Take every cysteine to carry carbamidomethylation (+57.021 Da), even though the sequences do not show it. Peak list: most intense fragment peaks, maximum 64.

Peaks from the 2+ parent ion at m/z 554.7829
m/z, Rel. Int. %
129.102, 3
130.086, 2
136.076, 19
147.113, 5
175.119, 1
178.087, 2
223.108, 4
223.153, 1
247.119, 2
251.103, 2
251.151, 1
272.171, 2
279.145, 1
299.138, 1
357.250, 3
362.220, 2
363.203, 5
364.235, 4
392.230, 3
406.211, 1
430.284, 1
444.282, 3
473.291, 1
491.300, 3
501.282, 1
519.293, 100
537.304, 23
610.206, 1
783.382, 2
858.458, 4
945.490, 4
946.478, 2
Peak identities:
- y1-H2O, 129.102
- y1-NH3, 130.086
- immonium Y, 136.076
- y1, 147.113
- a2, 223.108
- b2, 251.103
- y3, 357.250
- y4, 444.282
- y8, 858.458
- y9, 945.490
Potential peptides:
1. YSGDEISPIK (prob. 90%)
Explained intensity: 23% | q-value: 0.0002 | From protein: Serine palmitoyltransferase 1 (101743445, A0A8R1WFJ4) | Protein positions: 355-364 | Taxon: Bombyx mori | Measured neutral mass: 1107.551 Da

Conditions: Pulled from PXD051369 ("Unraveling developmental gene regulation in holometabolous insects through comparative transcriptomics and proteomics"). organism=Bombyx mori. Experimental condition: material: whole animal; time: egg, freshly laid (white); stage: egg. Digestion enzyme: trypsin. The peptide ions were fragmented by HCD; the mass spectrometer was Orbitrap Exploris 480.